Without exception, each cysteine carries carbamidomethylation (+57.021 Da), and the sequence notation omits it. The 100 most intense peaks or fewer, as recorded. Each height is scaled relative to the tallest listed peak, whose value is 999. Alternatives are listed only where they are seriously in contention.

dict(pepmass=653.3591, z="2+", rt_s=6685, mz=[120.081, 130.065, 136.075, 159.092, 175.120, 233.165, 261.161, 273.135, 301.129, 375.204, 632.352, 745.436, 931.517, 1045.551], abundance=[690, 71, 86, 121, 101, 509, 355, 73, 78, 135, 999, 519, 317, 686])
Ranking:
  IFNWIGTLWR (confidence 0.99)
Mass error: +0.5 ppm
Intensity explained: 97%
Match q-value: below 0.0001
Order not fixed by the main ion series: I1-F2, G6-W9
Matched peaks: 120.081 -> imm(F) | 159.092 -> imm(W) | 175.120 -> y1 | 233.165 -> a2 | 261.161 -> b2 | 273.135 -> int(NW-CO) | 301.129 -> int(NW) | 375.204 -> b3 | 632.352 -> y5 | 745.436 -> y6 | 931.517 -> y7 | 1045.551 -> y8

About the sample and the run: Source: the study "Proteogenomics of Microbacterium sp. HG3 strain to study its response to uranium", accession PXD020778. Sample from Microbacterium sp. Conditions of this sample: strain: HG3. The enzyme used for digestion was trypsin. Acquisition was done on Q Exactive HF.